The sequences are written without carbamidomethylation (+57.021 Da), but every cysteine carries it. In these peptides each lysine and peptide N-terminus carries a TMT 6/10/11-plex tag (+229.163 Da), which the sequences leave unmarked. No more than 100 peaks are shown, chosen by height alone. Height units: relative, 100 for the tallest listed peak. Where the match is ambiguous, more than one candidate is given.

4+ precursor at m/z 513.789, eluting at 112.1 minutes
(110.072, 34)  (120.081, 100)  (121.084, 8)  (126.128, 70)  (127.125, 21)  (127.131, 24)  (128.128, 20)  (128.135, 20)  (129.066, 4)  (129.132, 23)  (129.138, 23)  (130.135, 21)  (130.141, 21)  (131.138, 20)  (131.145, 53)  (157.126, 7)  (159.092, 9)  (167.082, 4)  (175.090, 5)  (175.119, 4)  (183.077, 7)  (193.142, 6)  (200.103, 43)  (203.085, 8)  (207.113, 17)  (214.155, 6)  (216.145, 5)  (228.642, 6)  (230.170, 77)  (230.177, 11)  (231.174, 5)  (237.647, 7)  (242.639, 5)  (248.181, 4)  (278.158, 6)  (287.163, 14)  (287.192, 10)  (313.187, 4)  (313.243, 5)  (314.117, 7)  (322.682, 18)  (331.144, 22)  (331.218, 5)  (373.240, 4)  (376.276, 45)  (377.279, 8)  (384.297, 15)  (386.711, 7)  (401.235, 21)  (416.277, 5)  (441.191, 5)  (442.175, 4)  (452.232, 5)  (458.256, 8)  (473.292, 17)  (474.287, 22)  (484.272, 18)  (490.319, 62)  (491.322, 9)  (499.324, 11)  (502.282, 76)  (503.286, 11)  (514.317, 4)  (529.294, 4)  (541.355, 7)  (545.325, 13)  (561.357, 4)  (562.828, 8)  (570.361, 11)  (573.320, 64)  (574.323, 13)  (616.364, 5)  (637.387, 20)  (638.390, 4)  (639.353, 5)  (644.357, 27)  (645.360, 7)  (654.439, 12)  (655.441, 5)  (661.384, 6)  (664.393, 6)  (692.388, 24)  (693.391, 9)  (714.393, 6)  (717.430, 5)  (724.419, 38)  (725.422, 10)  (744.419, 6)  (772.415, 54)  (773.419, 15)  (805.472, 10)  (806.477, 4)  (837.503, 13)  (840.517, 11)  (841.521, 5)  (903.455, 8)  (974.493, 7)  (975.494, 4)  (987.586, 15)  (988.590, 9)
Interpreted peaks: 120.081: immonium F | 230.170: tag ion | 502.282: b3 | 126.128: tag reporter | 573.320: b4 | 490.319: y2 | 772.415: b6 | 131.145: tag reporter | 376.276: y1 | 200.103: internal AQ | 724.419: y4 | 644.357: b5 | 127.131: tag reporter | 129.132: tag reporter | 129.138: tag reporter | 331.144: internal AQM | 474.287: a3 | 130.135: tag reporter | 127.125: tag reporter | 130.141: tag reporter | 401.235: b2 | 637.387: y3 | 128.135: tag reporter | 128.128: tag reporter | 131.138: tag reporter | 484.272: b3-H2O | 473.292: y2-NH3 | 773.419: b6 13C | 837.503: y5 | 574.323: b4 13C | 545.325: a4 | 503.286: b3 13C | 725.422: y4 13C | 287.192: b1 | 491.322: y2 13C | 903.455: b7 | 203.085: internal MA | 121.084: immonium F 13C | 377.279: y1 13C | 645.360: b5 13C | 974.493: b8 | 744.419: a6 | 231.174: tag ion 13C | 175.090: internal MA-CO | 616.364: a5 | 313.187: internal AQI | 638.390: y3 13C | 975.494: b8 13C | 373.240: a2
First choice: GNTAAQMAQILSFNK 0.99
PTMs: only the fixed ones; Monoisotopic mass: 2051.1239 Da; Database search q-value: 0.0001; From protein: Serpin B6 (SERPINB6, P35237); Protein positions: 47-61; Taxon: Homo sapiens; Measured neutral mass: 2051.127 Da

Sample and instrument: Sample species: Homo sapiens. Experimental condition: run type: fraction series; material: cells; fraction: 8. The enzyme used for digestion was trypsin. Setup: Q Exactive HF, HCD.